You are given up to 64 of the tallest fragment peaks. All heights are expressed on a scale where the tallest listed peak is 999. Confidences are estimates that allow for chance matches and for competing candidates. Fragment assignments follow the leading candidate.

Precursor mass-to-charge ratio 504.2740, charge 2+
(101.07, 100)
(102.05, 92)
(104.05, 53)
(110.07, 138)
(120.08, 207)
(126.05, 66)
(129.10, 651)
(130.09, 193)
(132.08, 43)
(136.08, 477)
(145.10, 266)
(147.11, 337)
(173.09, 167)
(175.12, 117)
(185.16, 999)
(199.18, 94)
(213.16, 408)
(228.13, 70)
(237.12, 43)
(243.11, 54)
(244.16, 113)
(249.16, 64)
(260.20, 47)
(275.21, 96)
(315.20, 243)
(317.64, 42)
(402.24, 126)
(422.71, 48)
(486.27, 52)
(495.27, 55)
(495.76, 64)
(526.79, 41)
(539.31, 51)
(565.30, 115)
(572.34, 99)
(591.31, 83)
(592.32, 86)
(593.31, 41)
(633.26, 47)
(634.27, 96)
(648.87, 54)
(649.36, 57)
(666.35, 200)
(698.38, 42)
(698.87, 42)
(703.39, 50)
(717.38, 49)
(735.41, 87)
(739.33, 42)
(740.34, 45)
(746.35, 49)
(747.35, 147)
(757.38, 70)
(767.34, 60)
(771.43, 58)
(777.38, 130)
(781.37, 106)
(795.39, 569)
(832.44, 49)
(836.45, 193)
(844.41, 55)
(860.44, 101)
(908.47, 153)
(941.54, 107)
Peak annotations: 147.11 = y1 | 315.20 = y3 | 402.24 = y4 | 565.30 = y5 | 666.35 = y6 | 795.39 = y7 | 908.47 = y8 | 213.16 = b2 | 129.10 = y1-H2O | 130.09 = y1-NH3 | 777.38 = y7-H2O | 185.16 = a2 | 495.27 = precursor-H2O++ | 495.76 = precursor-NH3++ | 102.05 = Imm-E | 136.08 = Imm-Y
Peptide call: VLETYSPAK
ID confidence: 0.99
Alternatives: none close
PTMs: none
Molecular formula: C46H74N10O15
Error: -0.1 ppm
Backbone bonds with an ion: 7 of 8
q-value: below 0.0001
Residues whose order the peaks leave open: P7-A8

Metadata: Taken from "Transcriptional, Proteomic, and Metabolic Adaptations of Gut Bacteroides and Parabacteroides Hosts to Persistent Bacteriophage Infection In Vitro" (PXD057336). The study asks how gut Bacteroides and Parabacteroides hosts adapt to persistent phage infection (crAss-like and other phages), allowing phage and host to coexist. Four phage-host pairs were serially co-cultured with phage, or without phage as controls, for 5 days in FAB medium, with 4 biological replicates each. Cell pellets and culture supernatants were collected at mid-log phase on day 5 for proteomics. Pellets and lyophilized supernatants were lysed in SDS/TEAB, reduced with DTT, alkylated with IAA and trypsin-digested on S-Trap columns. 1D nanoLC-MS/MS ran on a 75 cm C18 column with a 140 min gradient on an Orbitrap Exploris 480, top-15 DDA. Digestion was done with trypsin. Mass spectrometer Orbitrap Exploris 480, fragmentation HCD.